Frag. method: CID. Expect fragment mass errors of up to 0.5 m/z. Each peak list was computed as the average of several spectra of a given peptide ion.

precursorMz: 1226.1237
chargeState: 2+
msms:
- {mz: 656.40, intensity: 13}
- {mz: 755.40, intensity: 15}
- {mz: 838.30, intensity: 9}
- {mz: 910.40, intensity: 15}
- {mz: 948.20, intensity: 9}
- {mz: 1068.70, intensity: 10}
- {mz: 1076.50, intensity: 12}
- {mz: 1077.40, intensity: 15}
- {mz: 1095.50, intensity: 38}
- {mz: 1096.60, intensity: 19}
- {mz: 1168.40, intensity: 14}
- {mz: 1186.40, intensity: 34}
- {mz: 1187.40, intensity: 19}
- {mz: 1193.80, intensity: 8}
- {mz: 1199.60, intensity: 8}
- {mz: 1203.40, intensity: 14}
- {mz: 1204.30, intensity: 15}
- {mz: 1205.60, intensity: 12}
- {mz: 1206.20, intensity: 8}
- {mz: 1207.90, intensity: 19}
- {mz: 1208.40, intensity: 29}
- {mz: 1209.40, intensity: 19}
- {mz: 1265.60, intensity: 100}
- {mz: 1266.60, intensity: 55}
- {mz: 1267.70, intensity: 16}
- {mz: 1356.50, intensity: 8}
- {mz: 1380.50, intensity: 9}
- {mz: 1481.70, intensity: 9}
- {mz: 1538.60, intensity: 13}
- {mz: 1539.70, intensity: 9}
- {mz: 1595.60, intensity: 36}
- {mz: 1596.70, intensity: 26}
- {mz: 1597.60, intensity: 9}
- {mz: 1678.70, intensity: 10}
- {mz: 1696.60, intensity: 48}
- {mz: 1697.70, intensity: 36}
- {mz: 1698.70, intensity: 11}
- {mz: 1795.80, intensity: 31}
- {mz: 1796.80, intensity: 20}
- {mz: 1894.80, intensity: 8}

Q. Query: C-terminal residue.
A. Lysine (K).

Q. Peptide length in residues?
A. It has 24 residues.

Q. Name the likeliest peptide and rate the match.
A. {"LGEWAVVTGGTDGIGKSYAEELAK": 0.99}

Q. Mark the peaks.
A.
656.40 b6
755.40 b7
838.30 b8-H2O
910.40 y8
948.20 y19++
1076.50 y21++
1077.40 y10-H2O
1095.50 y10
1096.60 y10 isotope
1168.40 b12-H2O
1186.40 b12
1187.40 b12 isotope
1208.40 y11
1209.40 y11 isotope
1265.60 y12
1266.60 y12 isotope
1356.50 b14
1380.50 y13
1481.70 y14
1538.60 y15
1539.70 y15 isotope
1595.60 y16
1596.70 y16 isotope
1678.70 y17-H2O
1696.60 y17
1697.70 y17 isotope
1795.80 y18
1796.80 y18 isotope
1894.80 y19

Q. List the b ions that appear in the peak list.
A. b6, b7, b12 and b14.

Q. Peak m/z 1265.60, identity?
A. Identity of m/z 1265.60: y12 - the last 12 residues (GIGKSYAEELAK), charge 1+.